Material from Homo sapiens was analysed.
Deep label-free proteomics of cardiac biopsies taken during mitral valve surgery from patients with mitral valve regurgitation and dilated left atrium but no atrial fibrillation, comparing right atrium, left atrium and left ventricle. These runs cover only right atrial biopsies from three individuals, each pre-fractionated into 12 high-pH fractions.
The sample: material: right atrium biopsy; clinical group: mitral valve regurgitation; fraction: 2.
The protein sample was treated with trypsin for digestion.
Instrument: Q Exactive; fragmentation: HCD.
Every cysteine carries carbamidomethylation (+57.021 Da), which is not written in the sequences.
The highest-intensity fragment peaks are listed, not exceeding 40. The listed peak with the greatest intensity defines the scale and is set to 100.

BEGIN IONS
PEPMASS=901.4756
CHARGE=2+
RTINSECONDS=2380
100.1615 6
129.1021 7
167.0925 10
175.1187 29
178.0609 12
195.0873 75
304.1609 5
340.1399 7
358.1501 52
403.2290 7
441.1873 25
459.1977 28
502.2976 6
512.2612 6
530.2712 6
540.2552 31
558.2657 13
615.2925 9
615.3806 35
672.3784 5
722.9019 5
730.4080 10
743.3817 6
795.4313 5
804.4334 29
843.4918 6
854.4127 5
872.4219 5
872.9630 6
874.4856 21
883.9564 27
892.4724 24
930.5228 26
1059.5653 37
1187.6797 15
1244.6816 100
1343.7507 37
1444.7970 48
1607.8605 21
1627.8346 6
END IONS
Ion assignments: y1 +R (175.1187) | y3 +LD (403.2290) | y4 +V (502.2976) | y5 +L (615.3806) | y6 +D (730.4080) | y7 +I (843.4918) | y8 +S (930.5228) | y9 +E (1059.5653) | y11 +GK (1244.6816) | y12 +V (1343.7507) | y12²⁺ (672.3784) | y13 +T (1444.7970) | y13²⁺ (722.9019) | y14 +Y (1607.8605) | y14²⁺ (804.4334) | y15²⁺ +H (872.9630) | b2 +GH (195.0873) | b3 +Y (358.1501) | b4 +T (459.1977) | b5 +V (558.2657) | b6 +G (615.2925) | b7 +K (743.3817) | b8 +E (872.4219) | b15 (1627.8346) | y14-H2O²⁺ (795.4313) | b3-H2O (340.1399) | b4-H2O (441.1873) | b5-H2O (540.2552) | b8-H2O (854.4127) | a2 (167.0925) | a5 (530.2712) | precursor-H2O²⁺ (892.4724)
Sequences that fit:
#1 GHYTVGKESIDLVLDR (99%)
PTMs: none
Monoisotopic mass: 1800.9370 Da
Mass error: -0.2 ppm
Bonds covered: 14 of 15